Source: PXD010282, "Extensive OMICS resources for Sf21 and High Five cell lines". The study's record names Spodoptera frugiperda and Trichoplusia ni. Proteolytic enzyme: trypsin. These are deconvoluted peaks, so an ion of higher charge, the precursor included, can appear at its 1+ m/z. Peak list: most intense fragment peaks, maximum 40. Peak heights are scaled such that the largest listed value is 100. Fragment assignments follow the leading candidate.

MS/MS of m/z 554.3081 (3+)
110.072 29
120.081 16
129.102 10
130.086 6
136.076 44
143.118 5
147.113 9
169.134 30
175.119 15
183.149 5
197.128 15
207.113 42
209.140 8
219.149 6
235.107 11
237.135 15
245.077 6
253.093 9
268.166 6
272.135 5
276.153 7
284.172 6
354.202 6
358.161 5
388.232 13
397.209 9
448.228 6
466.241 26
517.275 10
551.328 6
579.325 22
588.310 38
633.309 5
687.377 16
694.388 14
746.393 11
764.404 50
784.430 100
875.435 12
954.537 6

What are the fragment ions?
y7 (784.430), b7 (764.404), y5 (588.310), internal-PV-CO (169.134), H immonium (110.072), b4 (466.241), b5 (579.325), y6 (687.377), internal-PV (197.128), b2 (237.135), y1 (175.119), y3 (388.232), b7-H2O (746.393), y4 (517.275), internal-PVAE (397.209), a2 (209.140), b4-H2O (448.228), y9 (954.537), internal-GLP (268.166), a5 (551.328), y2-NH3 (272.135)

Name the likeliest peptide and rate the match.
* HVTQLQGLPVAEVNR (confidence 99%)

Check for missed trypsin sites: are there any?
None.